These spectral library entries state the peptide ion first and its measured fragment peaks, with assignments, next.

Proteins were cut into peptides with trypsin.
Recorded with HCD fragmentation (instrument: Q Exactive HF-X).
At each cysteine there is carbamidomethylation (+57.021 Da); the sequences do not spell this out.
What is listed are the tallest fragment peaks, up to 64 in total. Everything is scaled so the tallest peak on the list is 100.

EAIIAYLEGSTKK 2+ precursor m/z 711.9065
<peaks>
> mass=102.057, height=9.3 (a1)
> mass=110.073, height=8.6
> mass=120.083, height=24.4
> mass=129.104, height=29.9 (y1-H2O)
> mass=130.088, height=13.4 (y1-NH3)
> mass=133.088, height=11.8
> mass=136.077, height=17.9 (immonium Y)
> mass=147.115, height=29.0 (y1)
> mass=173.095, height=14.4 (a2)
> mass=183.079, height=11.4 (b2-H2O)
> mass=185.131, height=9.8 (internal AI)
> mass=185.167, height=31.9
> mass=199.183, height=81.6 (internal II-CO)
> mass=201.090, height=77.9 (b2)
> mass=213.163, height=32.6
> mass=215.142, height=14.6 (internal LE-CO)
> mass=227.178, height=100.0 (internal II)
> mass=228.138, height=8.8
> mass=237.127, height=15.5
> mass=243.137, height=19.1 (internal LE)
> mass=244.096, height=11.3
> mass=260.200, height=12.4
> mass=268.169, height=11.8
> mass=286.146, height=7.6
> mass=288.206, height=8.0
> mass=296.164, height=14.2 (b3-H2O)
> mass=298.216, height=7.3 (internal AII)
> mass=300.939, height=9.3
> mass=309.185, height=24.8
> mass=314.175, height=80.2 (b3)
> mass=326.248, height=26.1
> mass=381.254, height=9.9
> mass=385.214, height=16.5
> mass=399.265, height=8.0 (a4)
> mass=409.247, height=13.1 (b4-H2O)
> mass=427.262, height=11.5 (b4)
> mass=430.162, height=12.6
> mass=480.289, height=10.8 (b5-H2O)
> mass=498.299, height=7.4 (b5)
> mass=498.776, height=8.1 (y9^2)
> mass=520.318, height=18.7 (y5)
> mass=535.294, height=7.2
> mass=555.322, height=15.9 (y10^2)
> mass=555.810, height=12.1
> mass=584.827, height=8.5
> mass=596.410, height=9.3
> mass=611.865, height=14.1 (y11^2)
> mass=649.364, height=18.4 (y6)
> mass=702.903, height=12.2 (precursor-H2O^2)
> mass=727.395, height=13.9
> mass=762.448, height=29.0 (y7)
> mass=792.388, height=16.6
> mass=848.938, height=13.1
> mass=905.477, height=16.1
> mass=925.513, height=75.6 (y8)
> mass=955.018, height=7.5
> mass=978.544, height=7.7 (y9-H2O)
> mass=996.549, height=92.4 (y9)
> mass=1012.555, height=9.5
> mass=1069.578, height=53.8
> mass=1109.633, height=51.5 (y10)
> mass=1168.646, height=27.1
> mass=1267.716, height=10.8
> mass=1453.773, height=7.7
</peaks>
Posterior probability: 99%

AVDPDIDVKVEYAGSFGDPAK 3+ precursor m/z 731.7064
<peaks>
> mass=120.083, height=9.9 (immonium F)
> mass=129.104, height=16.5 (y1-H2O)
> mass=130.099, height=4.4
> mass=136.078, height=12.7 (immonium Y)
> mass=143.120, height=100.0 (a2)
> mass=147.115, height=11.0 (y1)
> mass=171.115, height=57.8 (b2)
> mass=185.095, height=8.8 (internal DP-CO)
> mass=187.111, height=3.7 (internal VD-CO)
> mass=200.106, height=6.0
> mass=201.126, height=4.1 (y2-NH3)
> mass=213.090, height=17.2 (internal DP)
> mass=215.106, height=8.7 (internal VD)
> mass=229.121, height=5.7
> mass=286.144, height=31.9 (b3)
> mass=309.185, height=7.3
> mass=315.207, height=59.5 (y3)
> mass=326.175, height=5.9 (internal PDI)
> mass=328.118, height=17.2 (internal DPD)
> mass=342.207, height=4.2
> mass=413.209, height=5.2 (y4-NH3)
> mass=441.204, height=23.0 (internal DPDI)
> mass=476.754, height=3.3
> mass=487.258, height=10.5 (y5)
> mass=512.282, height=4.3
> mass=540.274, height=12.1 (internal PDIDV)
> mass=556.231, height=9.2
> mass=561.806, height=4.1
> mass=585.381, height=8.3
> mass=591.318, height=3.9 (b11^2)
> mass=618.370, height=4.9
> mass=619.396, height=4.1
> mass=634.328, height=8.3 (y6)
> mass=636.660, height=11.5 (y18^3)
> mass=636.993, height=15.1 (y18^3 iso1)
> mass=655.301, height=9.2
> mass=668.374, height=3.8 (internal PDIDVK)
> mass=684.852, height=6.8 (y13^2)
> mass=717.462, height=4.3
> mass=718.467, height=5.5
> mass=721.360, height=7.6 (y7)
> mass=722.407, height=18.5
> mass=734.385, height=10.8 (y14^2)
> mass=767.440, height=4.6
> mass=778.383, height=30.1 (y8)
> mass=791.902, height=9.5 (y15^2)
> mass=831.559, height=4.4
> mass=848.445, height=11.3 (y16^2)
> mass=849.426, height=20.8 (y9)
> mass=879.437, height=4.0
> mass=882.470, height=4.5
> mass=896.483, height=4.2
> mass=905.958, height=10.2 (y17^2)
> mass=954.486, height=45.0 (y18^2)
> mass=960.598, height=5.4
> mass=1009.519, height=7.1
> mass=1011.508, height=3.8
> mass=1012.001, height=24.5 (y19^2)
> mass=1012.496, height=39.2 (y10)
> mass=1141.531, height=15.5 (y11)
> mass=1240.602, height=15.2 (y12)
> mass=1262.716, height=5.1
> mass=1368.699, height=7.9 (y13)
> mass=1593.772, height=4.1
</peaks>
Posterior probability: 99%